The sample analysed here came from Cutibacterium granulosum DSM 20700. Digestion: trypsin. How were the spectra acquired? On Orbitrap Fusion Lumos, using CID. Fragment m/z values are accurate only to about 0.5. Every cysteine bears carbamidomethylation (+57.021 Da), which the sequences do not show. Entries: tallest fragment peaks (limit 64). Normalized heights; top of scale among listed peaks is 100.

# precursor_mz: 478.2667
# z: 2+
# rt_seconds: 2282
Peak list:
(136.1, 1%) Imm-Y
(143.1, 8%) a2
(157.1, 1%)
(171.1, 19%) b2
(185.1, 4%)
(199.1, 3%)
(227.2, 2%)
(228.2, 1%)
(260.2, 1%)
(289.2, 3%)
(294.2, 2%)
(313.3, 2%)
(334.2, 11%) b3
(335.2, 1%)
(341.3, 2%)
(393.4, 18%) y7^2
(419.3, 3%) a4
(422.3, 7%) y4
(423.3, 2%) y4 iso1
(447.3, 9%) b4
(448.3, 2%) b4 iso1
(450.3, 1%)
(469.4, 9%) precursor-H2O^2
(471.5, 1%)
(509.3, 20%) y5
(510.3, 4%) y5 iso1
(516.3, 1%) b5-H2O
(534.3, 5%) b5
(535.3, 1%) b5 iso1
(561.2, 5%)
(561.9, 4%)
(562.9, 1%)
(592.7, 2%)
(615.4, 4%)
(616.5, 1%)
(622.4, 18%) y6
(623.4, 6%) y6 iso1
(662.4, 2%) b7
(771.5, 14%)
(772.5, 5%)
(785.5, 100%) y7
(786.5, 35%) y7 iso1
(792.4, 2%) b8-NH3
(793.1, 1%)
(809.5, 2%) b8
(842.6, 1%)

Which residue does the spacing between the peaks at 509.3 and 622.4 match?
A gap of 113.1 fits leucine or isoleucine (L/I), residue mass 113.1.

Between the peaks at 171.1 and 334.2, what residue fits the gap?
The peaks are 163.1 apart, matching tyrosine (Y) with residue mass 163.1.

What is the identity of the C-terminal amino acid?
Lysine (K).

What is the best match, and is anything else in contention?
AVYLSGAFK
Conf.: 0.99

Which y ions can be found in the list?
y4, y5, y6 and y7.

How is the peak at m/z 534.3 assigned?
m/z 534.3 is due to b5, that is, the first 5 residues (AVYLS), charge 1+.

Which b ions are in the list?
b2, b3, b4, b5, b7 and b8.